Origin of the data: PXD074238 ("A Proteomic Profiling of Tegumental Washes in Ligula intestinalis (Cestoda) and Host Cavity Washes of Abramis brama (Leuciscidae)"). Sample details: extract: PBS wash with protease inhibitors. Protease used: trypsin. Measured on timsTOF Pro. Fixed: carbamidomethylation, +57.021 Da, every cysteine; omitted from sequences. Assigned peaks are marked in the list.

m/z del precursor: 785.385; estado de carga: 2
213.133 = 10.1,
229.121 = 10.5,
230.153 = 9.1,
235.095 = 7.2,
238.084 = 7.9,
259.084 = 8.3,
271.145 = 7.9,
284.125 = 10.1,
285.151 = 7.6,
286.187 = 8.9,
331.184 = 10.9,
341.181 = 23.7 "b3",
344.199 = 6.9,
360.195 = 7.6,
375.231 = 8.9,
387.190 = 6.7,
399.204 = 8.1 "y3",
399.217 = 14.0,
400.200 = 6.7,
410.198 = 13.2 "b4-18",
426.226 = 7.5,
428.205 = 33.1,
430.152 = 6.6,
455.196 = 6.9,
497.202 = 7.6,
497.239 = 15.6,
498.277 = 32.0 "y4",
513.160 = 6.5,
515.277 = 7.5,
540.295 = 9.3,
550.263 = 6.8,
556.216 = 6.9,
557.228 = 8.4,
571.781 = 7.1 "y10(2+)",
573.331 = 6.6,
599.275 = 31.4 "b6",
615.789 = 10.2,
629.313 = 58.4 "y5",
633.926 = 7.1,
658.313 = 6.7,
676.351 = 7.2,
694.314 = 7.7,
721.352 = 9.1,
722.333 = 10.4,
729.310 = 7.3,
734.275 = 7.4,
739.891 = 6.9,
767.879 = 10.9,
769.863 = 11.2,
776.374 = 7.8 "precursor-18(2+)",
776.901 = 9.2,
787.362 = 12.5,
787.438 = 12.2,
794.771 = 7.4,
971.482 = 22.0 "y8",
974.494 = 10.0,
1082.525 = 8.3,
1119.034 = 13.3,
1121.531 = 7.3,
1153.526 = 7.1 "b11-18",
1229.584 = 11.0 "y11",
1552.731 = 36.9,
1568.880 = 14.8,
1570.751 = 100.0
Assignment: [Formyl]-LAQSNGWGVMVSHR - 0.40